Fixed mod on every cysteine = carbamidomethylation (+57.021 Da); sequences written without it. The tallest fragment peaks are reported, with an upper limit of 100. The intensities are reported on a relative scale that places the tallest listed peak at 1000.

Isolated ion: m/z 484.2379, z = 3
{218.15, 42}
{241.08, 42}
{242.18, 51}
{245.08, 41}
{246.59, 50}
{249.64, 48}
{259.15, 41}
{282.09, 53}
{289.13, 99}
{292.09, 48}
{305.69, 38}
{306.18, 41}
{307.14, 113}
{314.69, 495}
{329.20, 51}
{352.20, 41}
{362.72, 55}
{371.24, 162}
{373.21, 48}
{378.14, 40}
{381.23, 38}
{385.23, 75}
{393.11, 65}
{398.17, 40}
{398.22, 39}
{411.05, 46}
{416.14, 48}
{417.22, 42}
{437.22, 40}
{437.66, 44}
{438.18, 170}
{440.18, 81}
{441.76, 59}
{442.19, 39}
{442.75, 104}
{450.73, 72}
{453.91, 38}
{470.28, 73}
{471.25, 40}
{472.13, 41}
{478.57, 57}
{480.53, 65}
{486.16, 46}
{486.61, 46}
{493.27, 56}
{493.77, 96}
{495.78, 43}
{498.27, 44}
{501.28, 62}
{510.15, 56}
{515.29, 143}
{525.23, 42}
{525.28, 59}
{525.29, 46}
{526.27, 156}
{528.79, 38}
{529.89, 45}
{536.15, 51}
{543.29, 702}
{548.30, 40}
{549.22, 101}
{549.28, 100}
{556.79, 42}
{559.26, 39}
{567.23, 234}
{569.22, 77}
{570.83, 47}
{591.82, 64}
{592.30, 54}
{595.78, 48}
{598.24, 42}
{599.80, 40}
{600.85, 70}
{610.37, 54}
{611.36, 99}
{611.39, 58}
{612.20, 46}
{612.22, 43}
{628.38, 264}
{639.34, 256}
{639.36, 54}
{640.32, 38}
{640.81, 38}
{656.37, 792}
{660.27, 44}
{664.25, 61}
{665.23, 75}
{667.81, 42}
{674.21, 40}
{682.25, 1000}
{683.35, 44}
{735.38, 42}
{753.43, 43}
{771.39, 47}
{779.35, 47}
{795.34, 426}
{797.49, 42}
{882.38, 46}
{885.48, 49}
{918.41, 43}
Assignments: 245.08: internal DE | 289.13: y2-H2O | 307.14: y2 | 385.23: b6 2+ | 398.17: y6 2+ | 438.18: y3 | 442.75: b7 2+ | 515.29: a4 | 525.28: b4-H2O | 526.27: b4-NH3 | 536.15: internal DEMC | 543.29: b4 | 549.22: y4-H2O | 567.23: y4 | 628.38: a5 | 639.34: b5-NH3 | 656.37: b5 | 664.25: y5-H2O | 665.23: y5-NH3 | 682.25: y5 | 795.34: y6
Peptide: KREEILDEMCK
Confidence in the match: 99%
Modifications: only the fixed ones | Chemical formula: C59H103N17O21S2 | Calculated monoisotopic mass: 1449.6956 Da | Error: -2.6 ppm | Cleavages seen: 6 of 10 | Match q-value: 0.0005 | Measured neutral mass: 1449.692 Da | Residues the ladder does not order: K1-E4, C10-K11

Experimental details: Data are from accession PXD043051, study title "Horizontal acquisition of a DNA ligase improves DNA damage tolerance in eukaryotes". Sample species: Adineta vaga. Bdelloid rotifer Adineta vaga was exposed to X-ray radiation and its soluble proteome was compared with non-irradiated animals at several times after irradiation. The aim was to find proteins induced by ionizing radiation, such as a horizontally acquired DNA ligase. The sample: material: whole animal soluble protein extract. Peptides were generated by digestion with trypsin. Mass spectrometer: timsTOF Pro.